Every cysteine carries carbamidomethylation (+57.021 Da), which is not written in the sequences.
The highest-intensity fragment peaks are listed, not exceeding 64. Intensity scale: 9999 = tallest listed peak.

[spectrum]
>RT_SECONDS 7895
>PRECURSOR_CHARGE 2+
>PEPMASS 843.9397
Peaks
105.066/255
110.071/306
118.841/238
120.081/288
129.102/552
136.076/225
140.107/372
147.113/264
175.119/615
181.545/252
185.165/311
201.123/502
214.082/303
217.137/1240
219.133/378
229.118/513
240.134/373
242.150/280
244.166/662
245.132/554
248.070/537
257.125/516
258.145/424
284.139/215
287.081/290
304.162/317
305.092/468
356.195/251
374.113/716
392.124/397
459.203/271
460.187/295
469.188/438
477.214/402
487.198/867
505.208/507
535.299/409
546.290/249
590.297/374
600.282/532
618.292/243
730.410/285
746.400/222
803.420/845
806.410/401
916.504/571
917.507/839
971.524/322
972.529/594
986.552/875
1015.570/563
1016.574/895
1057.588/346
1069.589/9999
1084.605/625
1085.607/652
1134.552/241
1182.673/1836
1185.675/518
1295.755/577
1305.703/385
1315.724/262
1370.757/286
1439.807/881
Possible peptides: {"SCGSLLPELK[Propionyl]LEER": 0.90}
Modified residues: propionylation on K10; Backbone bonds with an ion: 10 of 13; Protein match: Leucine-rich PPR motif-containing protein, mitochondrial (LRPPRC, P42704); Protein positions: 129-142; Measured neutral mass: 1685.865 Da; Order not fixed by the main ion series: S1-C2, E8-L9, L11-E12
Peaks accounted for: y1 (175.119), internal SL (201.123), internal GSL-H2O (240.134), b2 (248.070), internal GSL (258.145), b3-H2O (287.081), y2 (304.162), b3 (305.092), b4-H2O (374.113), b4 (392.124), a5 (477.214), b5-H2O (487.198), b5 (505.208), y8^2 (535.299), y4 (546.290), a6 (590.297), b6-H2O (600.282), b6 (618.292), y5 (730.410), y7 (972.529), y8 (1069.589), y9 (1182.673), y10 (1295.755), y12 (1439.807)

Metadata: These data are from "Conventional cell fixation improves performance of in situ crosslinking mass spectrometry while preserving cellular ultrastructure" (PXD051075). Organisms in this study: Escherichia coli and Homo sapiens. Experimental condition: strain: A549; material: cells; treatment: no fixation; dose: 1 mM labeling reagent; time: 30 min labeling; medium: Ham's F-12K with 10% FBS. Enzymatic digestion was performed using trypsin. Measured on Orbitrap Eclipse (HCD).